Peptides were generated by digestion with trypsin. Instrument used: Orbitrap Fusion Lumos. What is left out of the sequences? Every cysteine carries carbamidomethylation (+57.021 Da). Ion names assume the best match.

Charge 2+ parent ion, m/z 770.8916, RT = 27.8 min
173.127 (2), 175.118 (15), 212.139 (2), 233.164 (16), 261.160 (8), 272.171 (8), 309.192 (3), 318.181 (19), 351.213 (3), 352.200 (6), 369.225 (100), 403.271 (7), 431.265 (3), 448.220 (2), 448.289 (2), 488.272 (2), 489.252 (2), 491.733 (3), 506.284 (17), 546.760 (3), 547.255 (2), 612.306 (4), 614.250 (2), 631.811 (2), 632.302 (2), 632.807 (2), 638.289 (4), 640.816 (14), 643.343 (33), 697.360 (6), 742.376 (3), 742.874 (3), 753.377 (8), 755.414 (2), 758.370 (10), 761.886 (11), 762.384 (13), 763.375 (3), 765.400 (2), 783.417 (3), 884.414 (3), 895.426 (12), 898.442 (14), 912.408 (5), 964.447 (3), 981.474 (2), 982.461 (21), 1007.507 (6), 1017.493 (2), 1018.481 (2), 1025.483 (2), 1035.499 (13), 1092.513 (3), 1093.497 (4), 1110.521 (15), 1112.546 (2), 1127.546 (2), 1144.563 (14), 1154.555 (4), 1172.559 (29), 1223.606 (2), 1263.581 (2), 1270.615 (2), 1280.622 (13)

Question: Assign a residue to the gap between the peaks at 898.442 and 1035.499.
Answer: Taking the difference yields 137.057, in agreement with histidine (H), residue mass 137.059.

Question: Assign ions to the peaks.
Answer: 175.118 = y1 +R; 272.171 = y2 +P; 369.225 = y3 +P; 506.284 = y4 +H; 643.343 = y5 +H; 758.370 = y6 +D; 895.426 = y7 +H; 448.220 = y7++; 982.461 = y8 +S; 491.733 = y8++; 1110.521 = y9 +Q; 1223.606 = y10 +L; 612.306 = y10++; 1280.622 = y11 +G; 640.816 = y11++; 697.360 = y12++ +L; 261.160 = b2 +FL; 318.181 = b3 +G; 431.265 = b4 +L; 783.417 = b7 +QSH; 898.442 = b8 +D; 1035.499 = b9 +H; 1172.559 = b10 +H; 351.213 = y3-H2O; 352.200 = y3-NH3; 488.272 = y4-H2O; 489.252 = y4-NH3; 964.447 = y8-H2O; 1092.513 = y9-H2O; 1093.497 = y9-NH3; 546.760 = y9-H2O++; 547.255 = y9-NH3++; 631.811 = y11-H2O++; 632.302 = y11-NH3++; 765.400 = b7-H2O; 1017.493 = b9-H2O; 1018.481 = b9-NH3; 1154.555 = b10-H2O; 233.164 = a2; 403.271 = a4; 1007.507 = a9; 1144.563 = a10; 761.886 = prec-H2O++; 762.384 = prec-NH3++; 632.807 = y11-NH3++ isotope

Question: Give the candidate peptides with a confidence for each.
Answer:
* FLGLQSHDHHPPR (high)

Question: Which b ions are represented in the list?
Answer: b2, b3, b4, b7, b8, b9 and b10.